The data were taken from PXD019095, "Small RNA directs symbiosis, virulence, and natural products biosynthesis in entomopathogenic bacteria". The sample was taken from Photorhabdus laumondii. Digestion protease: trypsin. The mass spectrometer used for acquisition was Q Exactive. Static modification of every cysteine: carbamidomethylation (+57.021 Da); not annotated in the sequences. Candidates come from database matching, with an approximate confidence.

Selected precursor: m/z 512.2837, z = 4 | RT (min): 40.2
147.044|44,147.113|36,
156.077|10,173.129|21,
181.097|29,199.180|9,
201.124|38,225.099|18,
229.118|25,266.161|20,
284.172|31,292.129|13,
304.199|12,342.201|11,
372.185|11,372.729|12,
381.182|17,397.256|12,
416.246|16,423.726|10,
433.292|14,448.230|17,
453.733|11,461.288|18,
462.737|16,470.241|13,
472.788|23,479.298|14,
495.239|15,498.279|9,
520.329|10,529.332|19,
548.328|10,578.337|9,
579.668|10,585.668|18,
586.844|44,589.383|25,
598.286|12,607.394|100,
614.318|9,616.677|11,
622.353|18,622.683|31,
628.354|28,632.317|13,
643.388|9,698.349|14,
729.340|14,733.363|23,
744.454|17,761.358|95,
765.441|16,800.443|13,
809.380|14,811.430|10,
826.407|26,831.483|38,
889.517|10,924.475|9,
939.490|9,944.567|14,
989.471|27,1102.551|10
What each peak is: 147.11 y1 +K; 284.17 y2 +H; 397.26 y3 +L; 607.39 y5 +PL; 304.20 y5²⁺; 744.45 y6 +H; 372.73 y6²⁺; 831.48 y7 +S; 416.25 y7²⁺; 944.57 y8 +L; 472.79 y8²⁺; 529.33 y9²⁺ +L; 586.84 y10²⁺ +D; 643.39 y11²⁺ +I; 585.67 y15³⁺; 628.35 y16³⁺ +Q; 292.13 b2 +YQ; 448.23 b3 +R; 632.32 b5 +PS; 761.36 b6 +E; 381.18 b6²⁺; 989.47 b8 +ID; 495.24 b8²⁺; 1102.55 b9 +L; 266.16 y2-H2O; 520.33 y9-H2O²⁺; 733.36 a6; 173.13 LS-CO internal; 201.12 LS internal; 225.10 SH internal; 229.12 ID internal; 342.20 IDL internal; 461.29 HPLL internal; 470.24 RPSE internal
Peptide candidates:
#1 YQRPSEIDLLSHPLLHK: 99%
Mods: none
Mass error: -0.1 ppm
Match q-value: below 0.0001
Protein: Cobalt-precorrin-6A reductase (GPY51_10615, A0A6L9JJF3)
Protein positions: 100-116
Protein's organism: Photorhabdus laumondii
Precursor neutral mass: 2045.106 Da